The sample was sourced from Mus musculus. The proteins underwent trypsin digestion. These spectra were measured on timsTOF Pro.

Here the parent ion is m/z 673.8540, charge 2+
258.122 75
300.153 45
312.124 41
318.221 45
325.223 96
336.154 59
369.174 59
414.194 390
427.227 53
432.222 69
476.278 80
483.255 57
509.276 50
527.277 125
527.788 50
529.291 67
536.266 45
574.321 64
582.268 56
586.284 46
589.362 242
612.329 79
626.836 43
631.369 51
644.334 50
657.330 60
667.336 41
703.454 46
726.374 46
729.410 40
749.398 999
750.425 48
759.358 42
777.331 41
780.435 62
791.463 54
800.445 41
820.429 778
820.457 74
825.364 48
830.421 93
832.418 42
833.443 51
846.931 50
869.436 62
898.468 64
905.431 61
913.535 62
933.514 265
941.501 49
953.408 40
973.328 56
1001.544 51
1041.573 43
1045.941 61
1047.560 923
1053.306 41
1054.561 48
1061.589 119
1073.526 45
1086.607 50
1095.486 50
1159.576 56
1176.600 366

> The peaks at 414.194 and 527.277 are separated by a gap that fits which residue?
Observed 113.083, residue mass 113.084, matched to leucine or isoleucine (L/I).

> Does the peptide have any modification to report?
Yes, report carbamidomethylation on the N-terminus and carbamidomethylation on C6.

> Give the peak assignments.
476.278: y(4) | 589.362: y(5) | 749.398: y(6) | 820.429: y(7) | 933.514: y(8) | 1047.560: y(9) | 1176.600: y(10) | 300.153: b(2) | 414.194: b(3) | 527.277: b(4) | 1159.576: y(10)-NH3 | 509.276: b(4)-H2O

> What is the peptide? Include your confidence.
(cam)-IENLAC(cam)ITSLR
Confidence: 0.85
Other candidates: anything else - 0.15

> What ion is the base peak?
That's y(6) at m/z 749.398, in other words the last 6 residues (CITSLR), charge 1+.

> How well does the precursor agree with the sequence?
The expected m/z is 673.8585, making the error -6.6 ppm.

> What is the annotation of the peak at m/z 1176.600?
Identity of m/z 1176.600: y(10) - the last 10 residues (ENLACITSLR), charge 1+.

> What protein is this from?
Leucine-rich repeat-containing protein 46 (Lrrc46, Q9DAP0), residues 85 to 95.